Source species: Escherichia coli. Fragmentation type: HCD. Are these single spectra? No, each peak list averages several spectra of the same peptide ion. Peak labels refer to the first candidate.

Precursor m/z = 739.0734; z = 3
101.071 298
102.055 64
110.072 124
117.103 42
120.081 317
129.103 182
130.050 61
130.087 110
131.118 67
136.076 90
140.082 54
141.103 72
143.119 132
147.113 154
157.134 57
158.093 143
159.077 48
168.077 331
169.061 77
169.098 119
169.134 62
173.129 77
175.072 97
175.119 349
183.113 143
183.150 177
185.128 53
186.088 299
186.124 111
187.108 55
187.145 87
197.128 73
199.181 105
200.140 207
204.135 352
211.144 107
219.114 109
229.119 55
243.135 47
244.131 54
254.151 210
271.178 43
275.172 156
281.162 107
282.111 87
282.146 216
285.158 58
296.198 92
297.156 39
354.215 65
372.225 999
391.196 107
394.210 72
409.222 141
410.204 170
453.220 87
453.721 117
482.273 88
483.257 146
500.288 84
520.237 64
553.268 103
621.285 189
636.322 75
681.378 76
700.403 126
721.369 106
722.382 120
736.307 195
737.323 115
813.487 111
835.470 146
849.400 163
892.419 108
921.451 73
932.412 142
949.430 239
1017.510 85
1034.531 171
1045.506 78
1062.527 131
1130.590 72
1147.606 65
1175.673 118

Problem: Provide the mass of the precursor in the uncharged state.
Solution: It comes to 2214.198 Da, via (m/z − 1.00728) × 3.

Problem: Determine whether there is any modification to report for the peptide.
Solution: Yes, it carries a sodium ion in place of a proton on D9.

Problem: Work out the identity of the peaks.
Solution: 147.113 y1 +K, 204.135 y2 +G, 275.172 y3 +A, 372.225 y4 +P, 500.288 y5 +Q, 700.403 y7 +SL, 813.487 y8 +L, 186.088 b2 +QG, 892.419 b9, 949.430 b10 +G, 1062.527 b11 +I, 129.103 y1-H2O, 130.087 y1-NH3, 186.124 y2-H2O, 187.108 y2-NH3, 354.215 y4-H2O, 483.257 y5-NH3, 168.077 b2-H2O, 169.061 b2-NH3, 281.162 b3-H2O, 282.146 b3-NH3, 409.222 b4-H2O, 410.204 b4-NH3, 932.412 b10-NH3, 1045.506 b11-NH3, 101.071 a1, 158.093 a2, 271.178 a3, 921.451 a10, 1034.531 a11, 141.103 internal PA-CO, 159.077 internal TG, 169.098 internal PA, 297.156 internal QPA

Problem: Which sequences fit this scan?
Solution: QGIQVATGDGILNLLSLQPAGK with a sodium ion in place of a proton (+21.982 Da); the site is not settled (confidence 99%)

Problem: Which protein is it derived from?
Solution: Methionyl-tRNA formyltransferase (fmt, P23882), residues 271 to 292.

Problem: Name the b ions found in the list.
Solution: b2, b9, b10 and b11.

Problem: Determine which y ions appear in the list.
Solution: y1, y2, y3, y4, y5, y7 and y8.

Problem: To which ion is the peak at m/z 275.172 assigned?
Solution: The annotation at m/z 275.172 is y3, which stands for the last 3 residues (AGK), charge 1+.